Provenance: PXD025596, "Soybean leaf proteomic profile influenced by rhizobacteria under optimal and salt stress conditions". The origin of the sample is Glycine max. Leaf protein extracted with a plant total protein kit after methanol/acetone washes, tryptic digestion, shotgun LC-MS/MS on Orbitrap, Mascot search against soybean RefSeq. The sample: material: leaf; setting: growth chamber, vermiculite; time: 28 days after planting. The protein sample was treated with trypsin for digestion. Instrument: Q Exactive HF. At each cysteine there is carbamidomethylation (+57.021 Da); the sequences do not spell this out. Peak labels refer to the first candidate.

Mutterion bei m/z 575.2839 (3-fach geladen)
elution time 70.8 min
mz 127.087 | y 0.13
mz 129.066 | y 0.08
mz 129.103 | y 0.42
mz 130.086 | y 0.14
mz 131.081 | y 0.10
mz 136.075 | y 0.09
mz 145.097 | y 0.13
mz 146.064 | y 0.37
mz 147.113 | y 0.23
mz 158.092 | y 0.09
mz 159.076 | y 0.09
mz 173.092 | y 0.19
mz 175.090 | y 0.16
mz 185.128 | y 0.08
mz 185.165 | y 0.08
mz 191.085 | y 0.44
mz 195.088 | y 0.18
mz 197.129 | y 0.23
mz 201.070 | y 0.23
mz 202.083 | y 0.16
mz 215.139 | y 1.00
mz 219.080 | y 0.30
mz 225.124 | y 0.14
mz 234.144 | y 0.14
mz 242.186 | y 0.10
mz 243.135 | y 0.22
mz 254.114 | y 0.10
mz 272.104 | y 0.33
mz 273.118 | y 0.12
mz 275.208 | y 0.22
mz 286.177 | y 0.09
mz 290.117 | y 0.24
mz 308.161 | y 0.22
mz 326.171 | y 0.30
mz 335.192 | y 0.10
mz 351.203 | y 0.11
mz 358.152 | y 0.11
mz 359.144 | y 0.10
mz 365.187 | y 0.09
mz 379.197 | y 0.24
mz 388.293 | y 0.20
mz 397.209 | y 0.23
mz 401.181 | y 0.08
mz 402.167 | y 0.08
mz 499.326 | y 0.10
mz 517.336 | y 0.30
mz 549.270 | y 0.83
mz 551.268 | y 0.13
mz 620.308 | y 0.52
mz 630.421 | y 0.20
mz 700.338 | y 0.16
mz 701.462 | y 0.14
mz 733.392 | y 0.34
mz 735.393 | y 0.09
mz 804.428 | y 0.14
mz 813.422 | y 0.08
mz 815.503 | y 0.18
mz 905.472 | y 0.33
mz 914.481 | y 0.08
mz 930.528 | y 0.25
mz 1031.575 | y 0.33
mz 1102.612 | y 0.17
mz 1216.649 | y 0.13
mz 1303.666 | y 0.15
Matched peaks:
- 129.10: y1-H2O
- 130.09: y1-NH3
- 147.11: y1
- 191.09: a2
- 201.07: b2-H2O
- 219.08: b2
- 272.10: b3-H2O
- 273.12: internal SNA
- 275.21: y2
- 290.12: b3
- 388.29: y3
- 499.33: y4-H2O
- 517.34: y4
- 630.42: y5
- 701.46: y6
- 815.50: y7
- 930.53: y8
- 1031.58: y9
- 1102.61: y10
- 1216.65: y11
First choice: MSAMSNATDNAIELKK
Posterior probability: 99%
Mods: none | Formula: C70H122N20O26S2 | Theoretical neutral mass: 1722.8281 Da | Neutral mass: 1722.830 Da